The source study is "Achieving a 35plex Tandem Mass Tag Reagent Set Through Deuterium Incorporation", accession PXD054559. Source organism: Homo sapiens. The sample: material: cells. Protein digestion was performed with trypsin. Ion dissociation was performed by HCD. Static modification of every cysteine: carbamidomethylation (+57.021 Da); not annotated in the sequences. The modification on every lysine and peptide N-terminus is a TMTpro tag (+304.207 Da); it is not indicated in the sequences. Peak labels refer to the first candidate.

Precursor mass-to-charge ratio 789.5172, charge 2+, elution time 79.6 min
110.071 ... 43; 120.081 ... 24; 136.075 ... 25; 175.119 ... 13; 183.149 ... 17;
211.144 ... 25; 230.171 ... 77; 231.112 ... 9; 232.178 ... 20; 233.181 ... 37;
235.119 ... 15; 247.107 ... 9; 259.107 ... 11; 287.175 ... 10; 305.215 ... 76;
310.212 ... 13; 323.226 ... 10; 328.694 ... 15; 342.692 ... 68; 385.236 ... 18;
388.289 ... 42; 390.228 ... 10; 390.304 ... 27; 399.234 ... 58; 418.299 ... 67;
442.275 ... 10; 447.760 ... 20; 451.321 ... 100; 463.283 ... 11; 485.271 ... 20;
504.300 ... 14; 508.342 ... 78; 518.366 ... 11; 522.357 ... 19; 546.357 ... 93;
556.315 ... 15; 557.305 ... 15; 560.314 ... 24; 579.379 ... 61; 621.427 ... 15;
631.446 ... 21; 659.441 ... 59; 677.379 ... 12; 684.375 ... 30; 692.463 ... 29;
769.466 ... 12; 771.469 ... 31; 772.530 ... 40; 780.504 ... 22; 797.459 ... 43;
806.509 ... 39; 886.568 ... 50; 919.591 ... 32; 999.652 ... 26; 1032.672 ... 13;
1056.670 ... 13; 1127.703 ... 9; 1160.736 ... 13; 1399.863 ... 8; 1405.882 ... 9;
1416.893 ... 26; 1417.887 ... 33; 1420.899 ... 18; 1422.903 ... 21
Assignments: 451.321 = y1, 522.357 = y2, 579.379 = y3, 692.463 = y4, 806.509 = y5, 919.591 = y6, 1032.672 = y7, 1160.736 = y8, 418.299 = b1, 546.357 = b2, 659.441 = b3, 772.530 = b4, 886.568 = b5, 999.652 = b6, 1056.670 = b7, 1127.703 = b8, 390.304 = a1, 518.366 = a2, 631.446 = a3, 780.504 = p-18(2+), 305.215 = tag ion
Putative IDs:
* LQILNLGAK (99%)
PTMs: only the fixed ones | Formula: C60[13C]14H130N14[15N]4O18 | Theoretical neutral mass: 1577.0162 Da | Intensity explained: 44% | Cleavages seen: 8 of 8 | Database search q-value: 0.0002 | Order not shown by the fragments: none